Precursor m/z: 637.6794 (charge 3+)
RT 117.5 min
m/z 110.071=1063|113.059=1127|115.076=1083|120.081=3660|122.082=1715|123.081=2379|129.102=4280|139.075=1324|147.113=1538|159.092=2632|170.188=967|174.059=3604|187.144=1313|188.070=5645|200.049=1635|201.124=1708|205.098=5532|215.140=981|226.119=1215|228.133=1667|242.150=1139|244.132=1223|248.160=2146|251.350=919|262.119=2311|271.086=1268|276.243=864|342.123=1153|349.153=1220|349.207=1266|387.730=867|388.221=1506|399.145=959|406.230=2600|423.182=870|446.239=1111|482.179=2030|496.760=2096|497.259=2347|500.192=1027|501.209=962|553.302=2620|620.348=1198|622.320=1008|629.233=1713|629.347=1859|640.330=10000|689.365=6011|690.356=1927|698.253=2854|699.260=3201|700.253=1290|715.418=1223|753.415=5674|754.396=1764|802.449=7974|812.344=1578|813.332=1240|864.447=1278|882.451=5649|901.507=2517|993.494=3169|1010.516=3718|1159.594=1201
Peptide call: EKLGFAGVVQEISFGTTK
Match probability: 98%
Molecular formula: C87H139N21O27; Calculated mass: 1910.0149 Da; Precursor mass error: +0.8 ppm; Intensity explained: 51%; Bonds covered: 10 of 17; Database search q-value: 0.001; Taxon: Mus musculus; Measured neutral mass: 1910.016 Da; Residues the ladder does not order: E1-V8
Ions assigned: y1 (147.11); y2 (248.16); y3 (349.21); y4 (406.23); y5 (553.30); y6 (640.33); y7 (753.42); y8 (882.45); y9 (1010.52); b8 (802.45); b9 (901.51); y1-H2O (129.10); y4-H2O (388.22); y6-H2O (622.32); y8-H2O (864.45); y9-NH3 (993.49); y9-H2O^2 (496.76); internal IS (201.12); internal GF (205.10); internal VQ (228.13); F immonium (120.08); y9-H2O^2 13C (497.26)

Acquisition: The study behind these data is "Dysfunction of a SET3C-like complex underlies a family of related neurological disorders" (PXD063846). Organism: Mus musculus. Recorded for this sample: strain: Flp-In T-REx 293; material: cells; genotype: TBLR1 knockout; treatment: bait: wild-type TBLR1-mCherry. Proteins were digested with trypsin. Tandem mass spectra were obtained by HCD.